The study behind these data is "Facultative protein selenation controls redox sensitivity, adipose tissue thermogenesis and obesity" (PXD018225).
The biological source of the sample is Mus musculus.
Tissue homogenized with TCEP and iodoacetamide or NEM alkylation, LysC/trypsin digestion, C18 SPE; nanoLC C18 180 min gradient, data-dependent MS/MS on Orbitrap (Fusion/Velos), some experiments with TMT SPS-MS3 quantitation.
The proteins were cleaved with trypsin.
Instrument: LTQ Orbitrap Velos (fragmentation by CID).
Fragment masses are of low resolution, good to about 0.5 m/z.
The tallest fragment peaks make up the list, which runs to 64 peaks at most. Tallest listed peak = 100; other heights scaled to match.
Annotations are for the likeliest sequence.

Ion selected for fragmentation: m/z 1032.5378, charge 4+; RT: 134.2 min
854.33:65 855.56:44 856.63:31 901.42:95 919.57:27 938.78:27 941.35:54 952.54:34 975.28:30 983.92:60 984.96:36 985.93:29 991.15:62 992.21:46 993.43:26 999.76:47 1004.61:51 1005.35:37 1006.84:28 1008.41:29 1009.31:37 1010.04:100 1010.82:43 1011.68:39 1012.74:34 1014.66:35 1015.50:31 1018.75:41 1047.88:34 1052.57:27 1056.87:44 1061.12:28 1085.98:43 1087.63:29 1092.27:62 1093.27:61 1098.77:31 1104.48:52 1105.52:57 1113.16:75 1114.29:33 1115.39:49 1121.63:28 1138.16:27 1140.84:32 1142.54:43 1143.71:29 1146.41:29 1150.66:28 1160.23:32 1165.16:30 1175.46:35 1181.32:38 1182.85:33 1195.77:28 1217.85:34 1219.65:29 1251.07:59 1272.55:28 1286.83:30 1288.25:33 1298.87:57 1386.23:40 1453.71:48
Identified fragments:
1113.16	b(20)^2
854.33	y(8)
941.35	y(9)
1104.48	y(10)
1056.87	b(19)^2
1386.23	y(27)^2
1175.46	y(11)
1008.41	y(19)^2
1121.63	y(21)^2
1052.57	b(8)-H2O
Call: [TMT6plex]-ALTQVLSQANTGGVQSTLLLNNEGSLLAYSGYGDTDAR
Chance of being right: 0.60